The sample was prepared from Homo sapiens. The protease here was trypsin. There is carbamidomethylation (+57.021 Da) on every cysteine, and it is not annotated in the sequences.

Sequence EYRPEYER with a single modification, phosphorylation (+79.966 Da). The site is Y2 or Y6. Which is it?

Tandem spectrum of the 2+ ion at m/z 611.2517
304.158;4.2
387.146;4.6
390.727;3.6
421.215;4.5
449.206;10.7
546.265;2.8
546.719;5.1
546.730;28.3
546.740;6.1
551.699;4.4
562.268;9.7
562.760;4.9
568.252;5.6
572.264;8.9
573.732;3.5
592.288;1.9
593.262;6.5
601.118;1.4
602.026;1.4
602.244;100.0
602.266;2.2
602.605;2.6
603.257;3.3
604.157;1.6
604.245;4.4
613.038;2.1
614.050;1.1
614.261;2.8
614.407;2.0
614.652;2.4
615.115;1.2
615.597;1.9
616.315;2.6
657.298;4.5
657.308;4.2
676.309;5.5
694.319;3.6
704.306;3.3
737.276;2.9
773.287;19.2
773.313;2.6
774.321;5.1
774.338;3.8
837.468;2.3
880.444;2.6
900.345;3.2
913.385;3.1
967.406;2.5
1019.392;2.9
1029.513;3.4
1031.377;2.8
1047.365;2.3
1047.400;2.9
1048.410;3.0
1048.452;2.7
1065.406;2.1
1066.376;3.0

The modification is on Y6: EYRPEY(+79.97)ER. y5++ at 387.146, b4 at 546.265 and y5 at 773.287 will fit Y6 but will not fit Y2.

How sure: 0.95
Peak labels: 602.244 (precursor-H2O++) | 546.730 (y7++) | 773.287 (y5) | 449.206 (b3) | 562.268 (precursor-H3PO4++) | 387.146 (y5++) | 421.215 (a3) | 657.298 (b5-H2O) | 304.158 (y2) | 900.345 (b6-H2O) | 546.265 (b4) | 1047.365 (b7)